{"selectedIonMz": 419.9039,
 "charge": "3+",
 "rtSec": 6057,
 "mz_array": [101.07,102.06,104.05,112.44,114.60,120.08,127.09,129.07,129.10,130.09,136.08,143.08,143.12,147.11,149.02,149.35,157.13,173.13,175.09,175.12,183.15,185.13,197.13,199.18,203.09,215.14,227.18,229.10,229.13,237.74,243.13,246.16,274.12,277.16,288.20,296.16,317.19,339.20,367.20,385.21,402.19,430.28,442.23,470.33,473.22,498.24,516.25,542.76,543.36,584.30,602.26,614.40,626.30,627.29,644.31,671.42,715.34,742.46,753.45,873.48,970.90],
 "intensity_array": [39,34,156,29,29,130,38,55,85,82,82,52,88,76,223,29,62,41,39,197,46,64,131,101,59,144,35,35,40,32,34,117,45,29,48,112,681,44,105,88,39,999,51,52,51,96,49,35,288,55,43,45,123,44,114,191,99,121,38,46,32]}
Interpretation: EIAAMAGAILAAR (99%)
Modified residues: none | Formula: C54H96N16O16S | Calculated monoisotopic mass: 1256.6911 Da | Share of listed intensity explained: 71% | Backbone bonds with an ion: 10 of 12 | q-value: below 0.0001 | Order not shown by the fragments: E1-I2
What each peak is: 175.12 y(1) | 246.16 y(2) | 317.19 y(3) | 430.28 y(4) | 543.36 y(5) | 614.40 y(6) | 671.42 y(7) | 742.46 y(8) | 243.13 b(2) | 385.21 b(4) | 516.25 b(5) | 644.31 b(7) | 715.34 b(8) | 229.13 y(2)-NH3 | 296.16 b(3)-H2O | 367.20 b(4)-H2O | 498.24 b(5)-H2O | 626.30 b(7)-H2O | 102.06 a(1) | 215.14 a(2) | 101.07 AG-CO internal | 129.07 AG internal | 143.08 AA internal | 157.13 IA-CO internal | 175.09 AM-CO internal | 185.13 IA internal | 199.18 IL-CO internal | 203.09 AM internal | 227.18 IL internal | 274.12 AAM internal | 104.05 immonium M

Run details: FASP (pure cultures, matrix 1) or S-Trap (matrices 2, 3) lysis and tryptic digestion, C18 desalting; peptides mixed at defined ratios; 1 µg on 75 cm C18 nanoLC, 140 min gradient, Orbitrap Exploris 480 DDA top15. The digesting enzyme was trypsin. Acquisition details: instrument Orbitrap Exploris 480, fragmentation HCD.